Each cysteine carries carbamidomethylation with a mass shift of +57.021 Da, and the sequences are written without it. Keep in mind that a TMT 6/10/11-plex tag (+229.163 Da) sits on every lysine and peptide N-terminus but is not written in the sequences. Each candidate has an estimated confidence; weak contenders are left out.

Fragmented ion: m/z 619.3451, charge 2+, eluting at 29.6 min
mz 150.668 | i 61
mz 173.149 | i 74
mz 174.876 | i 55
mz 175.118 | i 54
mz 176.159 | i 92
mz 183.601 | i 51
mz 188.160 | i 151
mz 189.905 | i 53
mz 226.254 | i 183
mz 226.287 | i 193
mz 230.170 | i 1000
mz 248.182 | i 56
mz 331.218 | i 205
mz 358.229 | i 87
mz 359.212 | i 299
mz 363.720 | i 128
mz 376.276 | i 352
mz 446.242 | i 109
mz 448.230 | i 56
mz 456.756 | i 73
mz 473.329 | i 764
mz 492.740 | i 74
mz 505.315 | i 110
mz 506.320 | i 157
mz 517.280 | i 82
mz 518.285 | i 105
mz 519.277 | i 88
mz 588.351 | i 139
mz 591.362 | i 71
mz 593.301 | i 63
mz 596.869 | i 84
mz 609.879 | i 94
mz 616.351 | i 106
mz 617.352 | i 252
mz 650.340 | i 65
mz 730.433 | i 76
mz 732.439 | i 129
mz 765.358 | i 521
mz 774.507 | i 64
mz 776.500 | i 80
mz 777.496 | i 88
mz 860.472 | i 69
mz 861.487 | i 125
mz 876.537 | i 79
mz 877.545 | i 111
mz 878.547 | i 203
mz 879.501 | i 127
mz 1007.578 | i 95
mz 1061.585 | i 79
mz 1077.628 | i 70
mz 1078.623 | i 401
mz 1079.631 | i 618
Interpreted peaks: cleaved tag at 230.17, a1 at 331.22, b1 at 359.21, y1 at 376.28, b2 at 446.24, y2 at 473.33, y3 at 588.35, b3 at 593.30, b4 at 650.34, b5 at 765.36
Leading candidate: ESFGDPK, probability 99%
Mods: only the fixed ones | Formula: C50[13C]8H90N10[15N]2O17 | Calculated mass: 1236.6756 Da | Protein match: Alpha-1,3-mannosyl-glycoprotein 4-beta-N-acetylglucosaminyltransferase B (MGAT4B, Q9UQ53) | Protein positions: 230-236 | Taxon: Homo sapiens

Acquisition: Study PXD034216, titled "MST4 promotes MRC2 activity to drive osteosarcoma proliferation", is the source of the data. The sample comes from Homo sapiens. Sample conditions: strain: SaOS-2; material: osteosarcoma cells; tmt mix: MST4 overexpression and empty vector control, three replicates each. Digest: trypsin. Fragment spectra were generated by HCD and measured on Orbitrap Fusion.